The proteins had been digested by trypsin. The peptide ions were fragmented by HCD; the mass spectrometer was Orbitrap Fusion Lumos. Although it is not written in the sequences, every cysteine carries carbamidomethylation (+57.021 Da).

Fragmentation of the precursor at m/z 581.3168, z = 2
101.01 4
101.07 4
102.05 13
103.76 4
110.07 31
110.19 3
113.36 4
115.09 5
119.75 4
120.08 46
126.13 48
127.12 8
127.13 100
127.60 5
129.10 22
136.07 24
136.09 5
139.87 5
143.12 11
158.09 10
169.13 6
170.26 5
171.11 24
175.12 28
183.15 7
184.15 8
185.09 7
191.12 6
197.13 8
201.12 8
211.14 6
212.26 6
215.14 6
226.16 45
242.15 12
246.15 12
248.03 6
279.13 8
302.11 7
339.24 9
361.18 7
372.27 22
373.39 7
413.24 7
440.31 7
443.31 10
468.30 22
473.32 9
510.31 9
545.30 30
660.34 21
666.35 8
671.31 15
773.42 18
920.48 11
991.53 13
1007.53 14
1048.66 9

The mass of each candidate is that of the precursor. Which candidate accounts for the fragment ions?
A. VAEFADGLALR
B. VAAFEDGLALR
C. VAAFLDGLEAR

C

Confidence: near certain
Peak assignments:
y1: 175.12
y2: 246.15
y5: 545.30
y6: 660.34
y7: 773.42
y8: 920.48
y9: 991.53
b2: 171.11
b3: 242.15
y1-NH3: 158.09
a2: 143.12
imm(E): 102.05
imm(F): 120.08